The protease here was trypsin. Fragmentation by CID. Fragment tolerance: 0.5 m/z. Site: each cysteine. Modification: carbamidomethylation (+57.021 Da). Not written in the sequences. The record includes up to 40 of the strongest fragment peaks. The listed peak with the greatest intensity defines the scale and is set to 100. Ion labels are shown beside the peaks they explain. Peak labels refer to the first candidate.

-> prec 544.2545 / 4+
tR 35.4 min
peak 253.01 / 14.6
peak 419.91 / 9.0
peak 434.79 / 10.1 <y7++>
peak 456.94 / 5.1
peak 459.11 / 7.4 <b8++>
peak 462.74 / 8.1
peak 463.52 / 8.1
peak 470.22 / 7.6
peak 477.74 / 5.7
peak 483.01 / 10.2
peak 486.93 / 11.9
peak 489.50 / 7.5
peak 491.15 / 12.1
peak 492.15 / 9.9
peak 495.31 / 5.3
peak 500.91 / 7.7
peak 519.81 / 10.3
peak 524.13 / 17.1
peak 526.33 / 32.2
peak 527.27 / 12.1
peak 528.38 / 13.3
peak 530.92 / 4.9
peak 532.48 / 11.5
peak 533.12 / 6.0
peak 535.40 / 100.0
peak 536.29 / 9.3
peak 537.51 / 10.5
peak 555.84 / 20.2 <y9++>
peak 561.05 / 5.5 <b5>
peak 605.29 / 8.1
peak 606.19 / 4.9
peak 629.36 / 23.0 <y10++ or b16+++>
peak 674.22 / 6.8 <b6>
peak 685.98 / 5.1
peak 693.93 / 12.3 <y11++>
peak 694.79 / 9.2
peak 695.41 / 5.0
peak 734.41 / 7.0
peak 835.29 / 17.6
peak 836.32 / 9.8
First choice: KMEGDLNEM[+15.9949]EIQLNHSNR
ID confidence: 0.90
Modifications: oxidation on M9
Formula: C87H144N28O33S2
Monoisotopic mass: 2172.9892 Da
Mass error: -0.1 ppm
Backbone bonds with an ion: 6 of 17
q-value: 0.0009